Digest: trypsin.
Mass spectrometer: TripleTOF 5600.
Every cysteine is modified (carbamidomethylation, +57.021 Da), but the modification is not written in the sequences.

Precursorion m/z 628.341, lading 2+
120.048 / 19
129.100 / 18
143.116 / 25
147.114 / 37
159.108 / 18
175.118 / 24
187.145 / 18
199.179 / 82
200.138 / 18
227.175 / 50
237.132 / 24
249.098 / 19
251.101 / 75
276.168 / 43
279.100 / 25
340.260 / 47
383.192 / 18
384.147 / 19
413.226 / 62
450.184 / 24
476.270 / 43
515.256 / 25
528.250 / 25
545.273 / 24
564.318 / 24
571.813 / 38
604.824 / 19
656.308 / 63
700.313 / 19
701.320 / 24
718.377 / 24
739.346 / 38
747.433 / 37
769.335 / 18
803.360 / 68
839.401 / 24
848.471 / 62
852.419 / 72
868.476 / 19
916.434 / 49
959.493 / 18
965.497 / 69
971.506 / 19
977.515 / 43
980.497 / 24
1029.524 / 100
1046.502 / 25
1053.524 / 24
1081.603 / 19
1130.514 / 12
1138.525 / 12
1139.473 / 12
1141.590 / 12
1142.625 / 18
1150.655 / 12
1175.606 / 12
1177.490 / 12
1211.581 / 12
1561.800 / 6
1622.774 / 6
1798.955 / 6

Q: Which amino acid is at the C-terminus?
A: R, that is, arginine.

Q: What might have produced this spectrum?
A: LLLLM(ox)QDHTR
How sure: 99%

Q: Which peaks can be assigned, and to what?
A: 175.118 y1, 276.168 y2, 413.226 y3, 528.250 y4, 656.308 y5, 803.360 y6, 916.434 y7, 1029.524 y8, 515.256 y8^2+, 571.813 y9^2+, 227.175 b2, 340.260 b3, 739.346 y6-64, 199.179 a2